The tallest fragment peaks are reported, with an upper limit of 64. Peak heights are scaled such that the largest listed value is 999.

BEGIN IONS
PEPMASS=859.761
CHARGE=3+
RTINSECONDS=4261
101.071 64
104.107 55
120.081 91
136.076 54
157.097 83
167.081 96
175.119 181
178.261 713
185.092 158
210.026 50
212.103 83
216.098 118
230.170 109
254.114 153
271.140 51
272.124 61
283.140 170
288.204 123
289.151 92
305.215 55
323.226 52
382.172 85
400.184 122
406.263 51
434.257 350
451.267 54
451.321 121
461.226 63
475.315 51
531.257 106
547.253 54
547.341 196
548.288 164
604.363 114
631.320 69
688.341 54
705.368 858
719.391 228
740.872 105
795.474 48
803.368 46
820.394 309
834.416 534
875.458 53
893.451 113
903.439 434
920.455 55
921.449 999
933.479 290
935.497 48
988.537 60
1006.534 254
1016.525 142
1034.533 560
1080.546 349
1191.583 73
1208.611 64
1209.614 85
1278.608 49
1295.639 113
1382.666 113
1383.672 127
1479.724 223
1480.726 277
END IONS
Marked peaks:
* 175.119 = y1 +R
* 288.204 = y2 +L
* 451.267 = y3 +Y
* 434.257 = b1 +[+304.2071]-E
* 547.341 = b2 +L
* 604.363 = b3 +G
* 719.391 = b4 +D
* 834.416 = b5 +D
* 921.449 = b6 +S
* 1034.533 = b7 +L
* 548.288 = y4-NH3
* 705.368 = y6-CH4SO
* 933.479 = y8-CH4SO
* 1080.546 = y9-CH4SO
* 1208.611 = y10-CH4SO
* 1295.639 = y11-CH4SO
* 1382.666 = y12-CH4SO
* 1479.724 = y13-CH4SO
* 820.394 = y14-NH3 2+
* 903.439 = b6-H2O
* 1016.525 = b7-H2O
* 406.263 = a1
* 893.451 = a6
* 1006.534 = a7
* 157.097 = internal-PS-CO
* 167.081 = internal-PS-H2O
* 185.092 = internal-PS
* 216.098 = internal-SQ
* 254.114 = internal-PSS-H2O
* 272.124 = internal-PSS
* 400.184 = internal-PSSQ
* 547.253 = internal-PSSQF
* 101.071 = immonium Q
* 120.081 = immonium F
* 136.076 = immonium Y
* 305.215 = intact tag
* 1209.614 = y10-CH4SO iso1
* 1383.672 = y12-CH4SO iso1
* 1480.726 = y13-CH4SO iso1
Top hit: [+304.2071]-ELGDDSLPSSQFLDGM[+15.9949]NYLR (90%)
Modifications: a TMTpro tag on the N-terminus and oxidation on M16 | Calculated monoisotopic mass: 2576.2389 Da | Bonds covered: 10 of 19 | Species: Mus musculus | Neutral mass: 2576.261 Da | Residues the ladder does not order: P8-N17

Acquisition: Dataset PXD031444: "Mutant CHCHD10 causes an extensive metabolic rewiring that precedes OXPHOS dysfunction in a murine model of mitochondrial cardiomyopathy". The analysed material came from Mus musculus. Sample conditions: material: heart. The protease used was trypsin. Data were collected with HCD fragmentation on Orbitrap Fusion Lumos.